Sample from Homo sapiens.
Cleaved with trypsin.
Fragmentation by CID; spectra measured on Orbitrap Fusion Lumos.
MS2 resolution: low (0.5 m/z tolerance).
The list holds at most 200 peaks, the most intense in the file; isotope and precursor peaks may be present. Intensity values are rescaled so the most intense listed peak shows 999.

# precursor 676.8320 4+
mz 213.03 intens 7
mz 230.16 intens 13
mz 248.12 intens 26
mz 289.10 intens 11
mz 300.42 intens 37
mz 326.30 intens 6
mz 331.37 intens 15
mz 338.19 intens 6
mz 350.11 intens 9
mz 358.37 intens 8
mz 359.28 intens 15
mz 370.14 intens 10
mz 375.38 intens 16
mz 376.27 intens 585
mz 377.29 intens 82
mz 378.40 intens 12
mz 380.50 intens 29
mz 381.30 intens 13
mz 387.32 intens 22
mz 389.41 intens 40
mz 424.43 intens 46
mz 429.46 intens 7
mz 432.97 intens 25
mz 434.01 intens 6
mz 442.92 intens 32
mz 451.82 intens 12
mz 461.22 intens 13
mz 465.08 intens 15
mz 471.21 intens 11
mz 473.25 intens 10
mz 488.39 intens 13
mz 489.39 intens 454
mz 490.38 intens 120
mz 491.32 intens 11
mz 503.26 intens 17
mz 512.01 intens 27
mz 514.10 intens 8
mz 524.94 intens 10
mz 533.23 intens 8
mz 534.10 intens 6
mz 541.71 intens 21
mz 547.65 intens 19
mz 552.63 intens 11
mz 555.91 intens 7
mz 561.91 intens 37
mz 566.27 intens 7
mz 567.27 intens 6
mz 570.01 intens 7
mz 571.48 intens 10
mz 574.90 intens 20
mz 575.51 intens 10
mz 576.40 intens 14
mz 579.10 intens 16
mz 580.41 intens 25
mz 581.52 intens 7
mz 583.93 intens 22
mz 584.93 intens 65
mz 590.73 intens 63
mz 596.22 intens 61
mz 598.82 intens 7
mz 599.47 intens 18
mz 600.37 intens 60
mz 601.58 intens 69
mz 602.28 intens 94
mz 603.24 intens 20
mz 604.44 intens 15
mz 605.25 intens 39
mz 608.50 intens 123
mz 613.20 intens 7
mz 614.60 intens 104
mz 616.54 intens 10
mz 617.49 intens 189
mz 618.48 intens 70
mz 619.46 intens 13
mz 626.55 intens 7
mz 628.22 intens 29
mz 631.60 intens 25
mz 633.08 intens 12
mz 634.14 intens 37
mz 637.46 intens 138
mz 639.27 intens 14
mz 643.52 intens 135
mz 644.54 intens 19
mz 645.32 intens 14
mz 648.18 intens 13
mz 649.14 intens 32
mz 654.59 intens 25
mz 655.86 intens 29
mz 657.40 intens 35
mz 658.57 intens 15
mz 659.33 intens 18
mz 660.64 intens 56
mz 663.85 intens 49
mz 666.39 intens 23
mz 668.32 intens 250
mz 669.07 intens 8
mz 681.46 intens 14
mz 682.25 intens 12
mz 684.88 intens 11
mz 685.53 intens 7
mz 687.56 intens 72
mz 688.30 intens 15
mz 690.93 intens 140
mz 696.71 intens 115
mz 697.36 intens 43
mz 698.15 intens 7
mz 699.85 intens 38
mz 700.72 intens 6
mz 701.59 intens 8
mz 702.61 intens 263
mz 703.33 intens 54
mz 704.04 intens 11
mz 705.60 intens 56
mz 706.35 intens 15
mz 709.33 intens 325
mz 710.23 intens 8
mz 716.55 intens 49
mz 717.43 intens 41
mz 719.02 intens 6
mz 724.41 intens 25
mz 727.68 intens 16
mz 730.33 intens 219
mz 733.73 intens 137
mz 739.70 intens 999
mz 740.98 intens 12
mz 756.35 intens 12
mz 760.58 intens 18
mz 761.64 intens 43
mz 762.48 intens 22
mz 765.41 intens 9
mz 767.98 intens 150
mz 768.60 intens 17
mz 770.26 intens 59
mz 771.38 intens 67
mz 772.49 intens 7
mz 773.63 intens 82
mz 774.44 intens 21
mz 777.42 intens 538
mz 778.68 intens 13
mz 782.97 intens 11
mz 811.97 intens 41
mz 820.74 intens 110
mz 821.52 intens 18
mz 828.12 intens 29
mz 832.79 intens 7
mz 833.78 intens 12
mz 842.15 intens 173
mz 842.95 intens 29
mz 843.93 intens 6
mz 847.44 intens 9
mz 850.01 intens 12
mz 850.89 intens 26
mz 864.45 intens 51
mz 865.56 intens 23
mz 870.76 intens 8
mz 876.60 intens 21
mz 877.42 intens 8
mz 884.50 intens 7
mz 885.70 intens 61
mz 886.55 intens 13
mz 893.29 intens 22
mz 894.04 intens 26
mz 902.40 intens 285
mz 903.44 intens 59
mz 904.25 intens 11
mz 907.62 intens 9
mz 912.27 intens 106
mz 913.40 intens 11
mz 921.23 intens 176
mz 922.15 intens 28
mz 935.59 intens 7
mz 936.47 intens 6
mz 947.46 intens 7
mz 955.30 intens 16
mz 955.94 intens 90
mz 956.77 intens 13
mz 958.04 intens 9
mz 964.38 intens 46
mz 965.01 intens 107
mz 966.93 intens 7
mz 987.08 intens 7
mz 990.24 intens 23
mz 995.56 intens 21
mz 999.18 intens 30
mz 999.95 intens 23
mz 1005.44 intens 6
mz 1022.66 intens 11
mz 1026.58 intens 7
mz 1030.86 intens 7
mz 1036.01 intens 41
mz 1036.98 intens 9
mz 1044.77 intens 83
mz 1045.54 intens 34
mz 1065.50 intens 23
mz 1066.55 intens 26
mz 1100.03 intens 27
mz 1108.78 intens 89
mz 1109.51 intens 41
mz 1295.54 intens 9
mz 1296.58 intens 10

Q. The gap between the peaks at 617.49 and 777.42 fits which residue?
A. Subtraction gives 159.93, which matches the residue mass of cysteine (C) with carbamidomethylation (160.03).

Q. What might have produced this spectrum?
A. (tmt)-ENENGEYTEHLHSASC(cam)QIK(tmt), probability 0.99

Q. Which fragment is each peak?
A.
739.70: b17+++
376.27: y1
777.42: y4
489.39: y2
902.40: b6
617.49: y3
921.23: b14++
842.15: b12++
643.52: b15+++
490.38: y2 13C
820.74: y12++
614.60: b14+++
602.28: b3
1108.78: b17++
1044.77: b16++
377.29: y1 13C
773.63: b11++
618.48: y3 13C
600.37: y3-NH3
903.44: b6 13C
864.45: y5
964.38: b15++
1065.50: b7
865.56: y5 13C
603.24: b3 13C